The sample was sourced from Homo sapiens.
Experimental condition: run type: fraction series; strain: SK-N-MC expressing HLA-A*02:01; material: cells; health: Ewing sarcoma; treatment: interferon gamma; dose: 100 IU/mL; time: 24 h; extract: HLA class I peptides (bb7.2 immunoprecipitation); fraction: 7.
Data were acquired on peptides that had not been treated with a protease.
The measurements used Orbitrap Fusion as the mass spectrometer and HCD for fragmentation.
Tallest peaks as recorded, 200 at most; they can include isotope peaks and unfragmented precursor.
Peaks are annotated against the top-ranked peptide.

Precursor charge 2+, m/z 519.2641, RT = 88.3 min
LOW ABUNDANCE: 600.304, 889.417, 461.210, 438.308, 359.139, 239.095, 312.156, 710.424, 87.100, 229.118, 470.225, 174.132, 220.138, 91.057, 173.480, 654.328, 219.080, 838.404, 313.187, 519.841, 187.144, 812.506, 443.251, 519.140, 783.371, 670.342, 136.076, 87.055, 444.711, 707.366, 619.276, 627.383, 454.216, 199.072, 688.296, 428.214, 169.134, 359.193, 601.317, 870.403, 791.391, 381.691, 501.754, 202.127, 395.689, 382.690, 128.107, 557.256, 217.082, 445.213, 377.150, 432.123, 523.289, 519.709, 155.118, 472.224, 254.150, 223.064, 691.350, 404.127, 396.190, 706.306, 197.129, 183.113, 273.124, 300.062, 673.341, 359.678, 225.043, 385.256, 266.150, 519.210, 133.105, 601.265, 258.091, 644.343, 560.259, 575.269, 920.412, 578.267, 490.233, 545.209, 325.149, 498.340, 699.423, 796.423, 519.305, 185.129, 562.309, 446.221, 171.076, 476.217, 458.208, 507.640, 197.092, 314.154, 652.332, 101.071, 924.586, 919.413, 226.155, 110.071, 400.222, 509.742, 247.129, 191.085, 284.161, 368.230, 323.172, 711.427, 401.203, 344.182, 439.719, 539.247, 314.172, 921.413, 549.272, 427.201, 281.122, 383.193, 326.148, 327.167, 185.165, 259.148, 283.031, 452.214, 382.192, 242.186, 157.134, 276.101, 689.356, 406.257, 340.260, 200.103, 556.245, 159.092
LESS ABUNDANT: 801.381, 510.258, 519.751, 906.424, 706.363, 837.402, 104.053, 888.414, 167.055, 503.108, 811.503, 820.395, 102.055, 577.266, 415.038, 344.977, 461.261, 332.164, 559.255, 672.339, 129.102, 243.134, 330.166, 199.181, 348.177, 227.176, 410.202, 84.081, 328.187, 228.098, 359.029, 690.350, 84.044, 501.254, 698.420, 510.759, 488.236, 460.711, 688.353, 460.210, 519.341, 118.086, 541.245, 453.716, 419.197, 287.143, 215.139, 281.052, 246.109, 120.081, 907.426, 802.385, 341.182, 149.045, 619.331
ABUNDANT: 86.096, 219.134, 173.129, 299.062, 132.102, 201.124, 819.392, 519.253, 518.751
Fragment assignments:
m/z 132.102: y1 +L
m/z 219.134: y2 +S
m/z 348.177: y3 +E
m/z 461.261: y4 +L
m/z 562.309: y5 +T
m/z 619.331: y6 +G
m/z 706.363: y7 +S
m/z 837.402: y8 +M
m/z 201.124: b2 +SL
m/z 332.164: b3 +M
m/z 419.197: b4 +S
m/z 476.217: b5 +G
m/z 577.266: b6 +T
m/z 690.350: b7 +L
m/z 819.392: b8 +E
m/z 906.424: b9 +S
m/z 330.166: y3-H2O
m/z 443.251: y4-H2O
m/z 601.317: y6-H2O
m/z 688.353: y7-H2O
m/z 183.113: b2-H2O
m/z 314.154: b3-H2O
m/z 458.208: b5-H2O
m/z 559.255: b6-H2O
m/z 672.339: b7-H2O
m/z 801.381: b8-H2O
m/z 888.414: b9-H2O
m/z 173.129: a2
m/z 549.272: a6
m/z 510.258: precursor-H2O(2+)
m/z 187.144: internal TL-CO
m/z 191.085: internal MS-CO
m/z 197.129: internal TL-H2O
m/z 199.072: internal ES-H2O
m/z 215.139: internal TL
m/z 217.082: internal ES
m/z 219.080: internal MS
m/z 228.098: internal SGT-H2O
m/z 243.134: internal LE
m/z 246.109: internal SGT
m/z 258.091: internal MSG-H2O
m/z 276.101: internal MSG
m/z 344.182: internal TLE
m/z 359.193: internal SGTL
m/z 377.150: internal MSGT
m/z 401.203: internal GTLE
m/z 84.044: imm E-H2O
m/z 86.096: imm L/I
m/z 102.055: imm E
m/z 104.053: imm M
m/z 87.100: imm L/I iso1
m/z 133.105: y1 iso1
m/z 174.132: a2 iso1
m/z 202.127: b2 iso1
m/z 220.138: y2 iso1
m/z 510.759: precursor-H2O(2+) iso1
m/z 560.259: b6-H2O iso1
m/z 578.267: b6 iso1
m/z 673.341: b7-H2O iso1
m/z 689.356: y7-H2O iso1
m/z 691.350: b7 iso1
m/z 707.366: y7 iso1
m/z 802.385: b8-H2O iso1
m/z 820.395: b8 iso1
m/z 838.404: y8 iso1
m/z 889.417: b9-H2O iso1
m/z 907.426: b9 iso1
Best candidate: SLMSGTLESL
Match probability: 0.99
Modified residues: none
Calculated mass: 1036.5111 Da
Bond coverage: 8 of 9
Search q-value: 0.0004
Protein match: TBC1 domain family member 10B (TBC1D10B, Q4KMP7)
Order not fixed by the main ion series: S1-L2